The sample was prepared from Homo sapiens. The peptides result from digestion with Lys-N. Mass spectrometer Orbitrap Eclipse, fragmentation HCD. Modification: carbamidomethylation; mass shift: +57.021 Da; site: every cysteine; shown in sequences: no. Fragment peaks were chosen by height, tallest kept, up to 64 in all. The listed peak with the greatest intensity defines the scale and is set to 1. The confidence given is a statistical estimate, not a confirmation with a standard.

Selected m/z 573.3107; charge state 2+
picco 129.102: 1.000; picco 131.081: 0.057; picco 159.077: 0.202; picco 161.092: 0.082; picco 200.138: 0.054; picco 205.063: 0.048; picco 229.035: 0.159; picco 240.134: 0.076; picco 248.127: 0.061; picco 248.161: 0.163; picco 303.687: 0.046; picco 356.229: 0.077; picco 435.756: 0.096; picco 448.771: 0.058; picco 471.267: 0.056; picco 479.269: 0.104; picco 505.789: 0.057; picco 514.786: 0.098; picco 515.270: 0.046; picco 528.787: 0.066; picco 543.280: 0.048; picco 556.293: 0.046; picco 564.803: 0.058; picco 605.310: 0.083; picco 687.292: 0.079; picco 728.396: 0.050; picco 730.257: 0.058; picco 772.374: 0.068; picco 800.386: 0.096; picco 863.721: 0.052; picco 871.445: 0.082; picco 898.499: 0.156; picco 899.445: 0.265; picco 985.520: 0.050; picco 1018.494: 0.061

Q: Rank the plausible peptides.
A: KNLKEDGISAA 0.99

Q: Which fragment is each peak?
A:
- 161.092: y2
- 248.127: y3
- 356.229: b3
- 528.787: b10++
- 564.803: prec-NH3++
- 728.396: b6
- 898.499: b8

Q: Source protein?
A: Guanine nucleotide-binding protein G(o) subunit alpha (GNAO1, P09471), residues 21 to 31.